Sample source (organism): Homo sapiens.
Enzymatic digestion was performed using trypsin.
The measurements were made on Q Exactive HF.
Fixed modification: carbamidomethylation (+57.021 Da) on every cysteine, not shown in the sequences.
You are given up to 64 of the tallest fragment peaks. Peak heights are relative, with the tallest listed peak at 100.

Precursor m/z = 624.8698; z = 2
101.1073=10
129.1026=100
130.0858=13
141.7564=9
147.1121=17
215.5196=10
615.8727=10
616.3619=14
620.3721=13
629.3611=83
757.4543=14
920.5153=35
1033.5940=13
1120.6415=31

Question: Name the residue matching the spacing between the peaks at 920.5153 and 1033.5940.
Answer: Subtraction gives 113.0787, which matches the residue mass of leucine or isoleucine (L/I) (113.0841).

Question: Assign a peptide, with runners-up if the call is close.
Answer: KSIYKPGQTVK
Confidence in the match: confident
Other candidates: none in contention

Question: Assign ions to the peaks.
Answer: 101.1073 [a_1], 129.1026 [y_1-H2O], 130.0858 [y_1-NH3], 147.1121 [y_1], 616.3619 [precursor-NH3^2], 620.3721 [b_5], 629.3611 [y_6], 757.4543 [y_7], 920.5153 [y_8], 1033.5940 [y_9], 1120.6415 [y_10]

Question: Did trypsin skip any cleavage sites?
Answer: Missed sites: 1, after K1.

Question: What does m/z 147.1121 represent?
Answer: m/z 147.1121 corresponds to y_1, i.e. the last residue (K), charge 1+.

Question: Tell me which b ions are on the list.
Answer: b5.